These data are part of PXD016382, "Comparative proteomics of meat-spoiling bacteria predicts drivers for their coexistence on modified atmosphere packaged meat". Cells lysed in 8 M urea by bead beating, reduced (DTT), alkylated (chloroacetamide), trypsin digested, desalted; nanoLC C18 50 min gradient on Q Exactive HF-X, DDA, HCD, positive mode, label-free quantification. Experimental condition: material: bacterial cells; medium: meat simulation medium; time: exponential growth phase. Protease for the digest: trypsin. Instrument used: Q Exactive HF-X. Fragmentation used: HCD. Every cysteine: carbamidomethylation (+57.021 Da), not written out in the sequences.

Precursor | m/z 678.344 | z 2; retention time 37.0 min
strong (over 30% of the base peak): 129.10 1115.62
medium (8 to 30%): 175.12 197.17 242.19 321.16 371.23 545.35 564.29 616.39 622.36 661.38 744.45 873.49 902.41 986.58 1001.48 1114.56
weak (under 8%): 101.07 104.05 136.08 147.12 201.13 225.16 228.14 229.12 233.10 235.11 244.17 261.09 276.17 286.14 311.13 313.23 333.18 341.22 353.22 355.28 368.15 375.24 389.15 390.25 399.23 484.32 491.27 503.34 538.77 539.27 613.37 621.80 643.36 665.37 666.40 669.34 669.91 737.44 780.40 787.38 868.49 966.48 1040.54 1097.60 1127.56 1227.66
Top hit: LDSGDMAYISKR (0.90)
Modifications: none | Chemical formula: C57H94N16O20S | Monoisotopic mass: 1354.6551 Da | Backbone bonds with an ion: 9 of 11 | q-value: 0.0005 | Order not fixed by the main ion series: G4-D5, S10-K11
Annotation:
175.12 → y1
390.25 → y3
503.34 → y4
666.40 → y5
737.44 → y6
868.49 → y7
1040.54 → y9
1127.56 → y10
564.29 → y10^2+
621.80 → y11^2+
229.12 → b2
966.48 → y8-NH3
201.13 → a2
669.34 → p-H2O^2+
104.05 → immonium M
136.08 → immonium Y
Probably mixed in: LKELEQAGIVTR, 2+, precursor 678.90. Ions: b2 242.19, y2 276.17, b3 371.23, y3 375.24, b4 484.32, y5 545.35, b5 613.37, y6 616.39, y7 744.45, y8 873.49, y9 986.58, y10 1115.62